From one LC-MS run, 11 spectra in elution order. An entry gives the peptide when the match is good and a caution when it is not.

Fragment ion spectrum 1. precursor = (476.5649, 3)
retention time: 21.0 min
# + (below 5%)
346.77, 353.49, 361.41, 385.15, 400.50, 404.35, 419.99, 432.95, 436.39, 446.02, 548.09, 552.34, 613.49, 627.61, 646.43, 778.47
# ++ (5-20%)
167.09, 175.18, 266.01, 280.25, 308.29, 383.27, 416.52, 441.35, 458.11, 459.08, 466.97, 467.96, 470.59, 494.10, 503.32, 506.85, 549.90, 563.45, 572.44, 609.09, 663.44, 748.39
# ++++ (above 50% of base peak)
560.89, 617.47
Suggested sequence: H[Carbamidomethyl]LGERDC[Carbamidomethyl]SLQR (confidence 60%) or [Carbamidomethyl]-HLGERDC[Carbamidomethyl]SLQR (confidence 25%)
The site of the modification is ambiguous.
Ion assignments, assuming the first: 167.09 a1+; 175.18 y1+; 280.25 a2+; 308.29 b2+; 383.27 b6++; 416.52 y3+; 459.08 y7-H2O++; 470.59 p-H2O+++; 503.32 y4+; 506.85 b8++; 560.89 y9++; 563.45 b9++; 617.47 y10++; 663.44 y5+; 748.39 b6-NH3+; 778.47 y6+

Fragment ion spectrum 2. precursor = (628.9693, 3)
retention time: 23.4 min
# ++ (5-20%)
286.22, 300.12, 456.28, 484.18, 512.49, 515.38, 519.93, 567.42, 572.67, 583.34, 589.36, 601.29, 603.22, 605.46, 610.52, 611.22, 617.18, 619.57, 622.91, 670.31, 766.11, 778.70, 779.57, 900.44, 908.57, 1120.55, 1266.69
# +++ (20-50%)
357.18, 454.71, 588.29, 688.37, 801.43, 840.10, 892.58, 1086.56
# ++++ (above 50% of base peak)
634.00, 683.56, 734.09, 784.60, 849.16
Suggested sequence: TSETTVGGEN[Deamidated]GRYQSAVK (confidence 98%)
Ion assignments: 300.12 b3-H2O+ or y3-NH3+; 456.28 y13+++; 512.49 y9++; 515.38 y5-NH3+; 601.29 b6-H2O+; 605.46 y11++; 634.00 y12++; 683.56 y13++; 734.09 y14++; 784.60 y15++; 840.10 y16-H2O++; 849.16 y16++; 892.58 y17++; 908.57 y8+; 1266.69 y12+

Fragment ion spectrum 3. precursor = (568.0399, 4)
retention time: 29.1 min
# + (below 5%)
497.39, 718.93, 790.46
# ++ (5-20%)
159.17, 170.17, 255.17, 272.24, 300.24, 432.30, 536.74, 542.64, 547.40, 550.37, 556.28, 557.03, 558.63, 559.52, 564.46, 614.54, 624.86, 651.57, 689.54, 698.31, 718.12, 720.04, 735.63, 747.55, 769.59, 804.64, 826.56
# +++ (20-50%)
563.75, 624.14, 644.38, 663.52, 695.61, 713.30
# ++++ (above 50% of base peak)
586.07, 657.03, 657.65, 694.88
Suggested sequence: WLVDERPSIRQEDPDGTVR selected as M+1 (confidence 99%)
Ion assignments: 272.24 a2+; 300.24 b2+; 432.30 y4+; 547.40 y5+; 624.14 y16+++; 644.38 y6+; 657.03 y17+++; 694.88 y18+++; 735.63 y13++

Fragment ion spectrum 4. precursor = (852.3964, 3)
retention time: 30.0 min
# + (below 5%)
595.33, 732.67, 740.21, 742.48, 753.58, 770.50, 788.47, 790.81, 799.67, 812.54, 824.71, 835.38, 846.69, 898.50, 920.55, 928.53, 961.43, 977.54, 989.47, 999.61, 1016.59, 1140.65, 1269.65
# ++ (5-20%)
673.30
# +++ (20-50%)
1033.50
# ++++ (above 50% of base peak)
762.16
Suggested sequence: SASN[Deamidated]GRGEGTDPREYGPVEAFTTR (confidence 75%) or another sequence or form (confidence 25%)
Ion assignments: 732.67 y20+++; 762.16 y13++; 799.67 y22+++; 1016.59 b20++; 1033.50 b11+; 1140.65 y10+; 1269.65 y11+

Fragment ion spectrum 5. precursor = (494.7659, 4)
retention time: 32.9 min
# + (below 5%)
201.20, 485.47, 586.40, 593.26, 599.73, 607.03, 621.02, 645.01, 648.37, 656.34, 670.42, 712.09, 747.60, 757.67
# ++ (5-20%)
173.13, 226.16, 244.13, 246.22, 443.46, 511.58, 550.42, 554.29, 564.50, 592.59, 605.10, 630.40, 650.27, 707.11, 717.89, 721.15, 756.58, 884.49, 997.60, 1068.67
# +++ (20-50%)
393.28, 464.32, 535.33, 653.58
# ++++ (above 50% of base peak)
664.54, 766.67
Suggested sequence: SLDKPEPFRQELAAFAR selected as M+1 (confidence 99%)
Ion assignments: 173.13 a2+; 201.20 b2+; 246.22 y2+; 393.28 y3+; 464.32 y4+; 535.33 y5+; 592.59 y15+++; 605.10 y10++; 648.37 y6+; 653.58 y11++; 664.54 b11++; 670.42 b6+; 712.09 b12-H2O++; 717.89 y12++; 721.15 b12++; 747.60 b13-H2O++; 756.58 b13++; 766.67 y13++

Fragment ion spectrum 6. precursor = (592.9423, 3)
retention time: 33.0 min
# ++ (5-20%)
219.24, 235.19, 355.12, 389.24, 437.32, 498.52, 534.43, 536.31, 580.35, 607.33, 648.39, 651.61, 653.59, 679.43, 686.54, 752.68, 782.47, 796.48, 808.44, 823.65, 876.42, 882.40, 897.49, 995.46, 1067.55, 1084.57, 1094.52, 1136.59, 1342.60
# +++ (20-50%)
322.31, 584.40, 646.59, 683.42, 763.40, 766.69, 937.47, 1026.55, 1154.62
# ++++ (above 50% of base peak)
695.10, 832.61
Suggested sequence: IC[Carbamidomethyl]DPHQEDVVFDFR (confidence 90%)
Ion assignments: 219.24 y3++; 322.31 y2+; 389.24 b3+; 437.32 y3+; 498.52 b8++; 584.40 y4+; 646.59 y10++; 683.42 y5+; 695.10 y11++; 752.68 y12++; 782.47 y6+; 823.65 y13-H2O++; 832.61 y13++; 897.49 y7+; 995.46 b8+; 1026.55 y8+; 1094.52 b9+; 1136.59 y9-H2O+; 1154.62 y9+

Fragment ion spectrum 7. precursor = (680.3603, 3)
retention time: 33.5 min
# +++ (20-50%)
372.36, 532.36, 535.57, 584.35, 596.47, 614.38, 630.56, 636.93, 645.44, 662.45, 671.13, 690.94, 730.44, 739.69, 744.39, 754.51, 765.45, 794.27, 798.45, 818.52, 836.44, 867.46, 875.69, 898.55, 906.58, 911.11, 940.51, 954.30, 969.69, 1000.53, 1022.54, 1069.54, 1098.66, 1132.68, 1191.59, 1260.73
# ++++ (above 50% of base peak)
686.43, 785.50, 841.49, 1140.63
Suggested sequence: MPQVQEQVEALVGQEPKK selected as M+1 (confidence 99%)
Ion assignments: 372.36 y3+; 535.57 b9++; 584.35 b5+; 686.43 y6+; 785.50 y7+; 841.49 y15++ or b7+; 898.55 y8+; 940.51 b8+; 954.30 y17++; 969.69 y9+; 1069.54 b9+; 1098.66 y10+; 1140.63 b10+

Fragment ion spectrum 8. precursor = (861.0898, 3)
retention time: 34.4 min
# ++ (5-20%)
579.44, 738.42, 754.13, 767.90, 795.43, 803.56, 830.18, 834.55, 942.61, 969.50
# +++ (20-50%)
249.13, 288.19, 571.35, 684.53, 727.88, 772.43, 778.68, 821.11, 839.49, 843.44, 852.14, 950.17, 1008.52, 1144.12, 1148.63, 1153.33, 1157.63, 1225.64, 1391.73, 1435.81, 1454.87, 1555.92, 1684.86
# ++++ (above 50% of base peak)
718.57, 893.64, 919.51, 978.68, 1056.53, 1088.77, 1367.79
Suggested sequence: none found

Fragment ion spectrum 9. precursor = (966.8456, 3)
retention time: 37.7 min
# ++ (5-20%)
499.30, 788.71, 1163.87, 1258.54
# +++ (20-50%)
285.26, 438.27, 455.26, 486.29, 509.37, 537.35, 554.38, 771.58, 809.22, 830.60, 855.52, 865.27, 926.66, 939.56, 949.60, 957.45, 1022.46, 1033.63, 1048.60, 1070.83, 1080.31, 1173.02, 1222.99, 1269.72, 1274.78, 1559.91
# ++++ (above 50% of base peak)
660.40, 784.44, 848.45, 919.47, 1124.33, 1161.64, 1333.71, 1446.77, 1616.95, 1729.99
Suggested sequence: GNLVAVVSN[Deamidated]GSAVLGLGDIGASASKPVMEGK (confidence 98%)
Ion assignments: 285.26 b3+; 438.27 y8++ or b5-NH3+; 455.26 b5+; 537.35 b6-NH3+; 554.38 b6+; 660.40 y6+; 771.58 y16-H2O++ or y7-NH3+; 809.22 y17++; 855.52 b9+; 865.27 y18++; 1022.46 y22++; 1033.63 y10+; 1080.31 y23++; 1161.64 y12+; 1173.02 y25++; 1222.99 y26++; 1258.54 y27++; 1274.78 y13+; 1446.77 y15+; 1559.91 y16+; 1616.95 y17+; 1729.99 y18+

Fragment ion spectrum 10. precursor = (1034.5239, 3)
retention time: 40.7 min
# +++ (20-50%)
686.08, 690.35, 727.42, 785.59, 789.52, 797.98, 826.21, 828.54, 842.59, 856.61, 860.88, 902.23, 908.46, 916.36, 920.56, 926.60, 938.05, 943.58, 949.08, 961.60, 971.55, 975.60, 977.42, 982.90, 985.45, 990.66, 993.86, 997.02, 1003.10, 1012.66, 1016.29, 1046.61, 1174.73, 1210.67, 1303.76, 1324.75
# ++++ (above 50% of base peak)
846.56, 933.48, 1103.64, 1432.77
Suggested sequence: VLTTLAEDPSLSAAEAVEEAGLSGVSEAEVR selected as M+1 (confidence 90%)
Ion assignments: 690.35 y6+; 785.59 b16++; 789.52 y7+; 826.21 b17-H2O++; 828.54 y8-H2O+; 846.56 y8+; 902.23 y18++; 933.48 y9+; 990.66 b20-H2O++; 1046.61 y10+; 1103.64 y11+; 1174.73 y12+; 1303.76 y13+; 1432.77 y14+

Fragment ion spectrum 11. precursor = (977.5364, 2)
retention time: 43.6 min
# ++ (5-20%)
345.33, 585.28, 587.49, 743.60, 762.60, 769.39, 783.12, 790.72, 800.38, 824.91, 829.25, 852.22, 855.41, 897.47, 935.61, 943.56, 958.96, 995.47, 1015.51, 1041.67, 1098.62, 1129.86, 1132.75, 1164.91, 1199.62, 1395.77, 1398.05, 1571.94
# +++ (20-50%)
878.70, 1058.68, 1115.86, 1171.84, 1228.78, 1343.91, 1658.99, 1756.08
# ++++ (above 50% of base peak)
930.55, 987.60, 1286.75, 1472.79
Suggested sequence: VVPSVE[Carbamidomethyl]DLQPFVELIGR (confidence 45%) or VVPSVED[Carbamidomethyl]LQPFVELIGR (confidence 20%) or VVPSVEDLQPFVE[Carbamidomethyl]LIGR (confidence 10%) or another sequence or form (confidence 25%)
The site of the modification is ambiguous.
Ion assignments, assuming the first: 345.33 y3+; 587.49 y5+; 878.70 y15++; 930.55 y8+; 1041.67 y9-NH3+; 1058.68 y9+; 1171.84 y10+; 1286.75 y11+; 1472.79 y12+; 1571.94 y13+; 1658.99 y14+; 1756.08 y15+

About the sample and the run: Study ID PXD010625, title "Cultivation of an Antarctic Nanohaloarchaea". Conditions of this sample: run type: fraction series; organism: Candidatus Nanohaloarchaeum antarcticus with Halorubrum lacusprofundi (enrichment co-culture); material: cells (whole cell protein extract); extract: SDS-PAGE gel slice, in-gel trypsin digest; fraction: gel slice 95-175 kDa. Proteins were digested with trypsin. Mass spectrometer used: Orbitrap Fusion Lumos. The fragment scans are low resolution (about ±0.5 m/z).